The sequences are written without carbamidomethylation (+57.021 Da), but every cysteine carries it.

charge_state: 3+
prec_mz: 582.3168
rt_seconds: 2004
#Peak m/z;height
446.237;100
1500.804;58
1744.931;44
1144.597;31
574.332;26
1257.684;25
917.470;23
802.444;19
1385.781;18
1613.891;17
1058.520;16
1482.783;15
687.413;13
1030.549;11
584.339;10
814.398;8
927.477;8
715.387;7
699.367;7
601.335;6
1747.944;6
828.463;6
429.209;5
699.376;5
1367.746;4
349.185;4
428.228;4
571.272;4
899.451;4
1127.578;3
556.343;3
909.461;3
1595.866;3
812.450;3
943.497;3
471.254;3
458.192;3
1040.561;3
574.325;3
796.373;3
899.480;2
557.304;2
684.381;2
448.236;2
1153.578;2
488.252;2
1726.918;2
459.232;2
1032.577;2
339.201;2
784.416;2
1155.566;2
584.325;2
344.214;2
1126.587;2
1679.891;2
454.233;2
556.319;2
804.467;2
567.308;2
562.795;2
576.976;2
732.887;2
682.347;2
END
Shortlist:
- MIDKLNIDDIKPSSR 0.99
Chemical formula: C74H129N21O25S | Calculated monoisotopic mass: 1743.9189 Da | Matched intensity: 84% | Protein: Probable ATP-binding protein YbiT (D1631_01175, A0A3M7LGC0) | Position in protein: 288-302 | Neutral mass: 1743.929 Da | Stretches of unproven order: S13-R15
Peak annotations: y6++ (344.214) | y3 (349.185) | y4-H2O (428.228) | y4-NH3 (429.209) | y4 (446.237) | int(NIDD) (458.192) | y8++ (459.232) | int(DKLN) (471.254) | b4 (488.252) | y5-H2O (556.319) | y5-NH3 (557.304) | y5 (574.332) | b5 (601.335) | y12-H2O++ (684.381) | y6 (687.413) | b6 (715.387) | y7-H2O (784.416) | y7 (802.444) | b7 (828.463) | y8-H2O (899.451) | y8 (917.470) | b8 (943.497) | y9 (1030.549) | b9 (1058.520) | y10-H2O (1126.587) | y10-NH3 (1127.578) | y10 (1144.597) | b10-H2O (1153.578) | y11 (1257.684) | y12-H2O (1367.746) | y12 (1385.781) | y13-H2O (1482.783) | y13 (1500.804) | y14-H2O (1595.866) | y14 (1613.891) | parent (1744.931)

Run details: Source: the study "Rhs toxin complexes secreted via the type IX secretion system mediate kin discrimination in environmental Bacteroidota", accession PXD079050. Derived from Chryseobacterium nematophagum. The sample: material: culture supernatant (secreted proteins); time: overnight culture; extract: TCA precipitation. The proteins had been digested by trypsin. Acquisition instrument: timsTOF HT.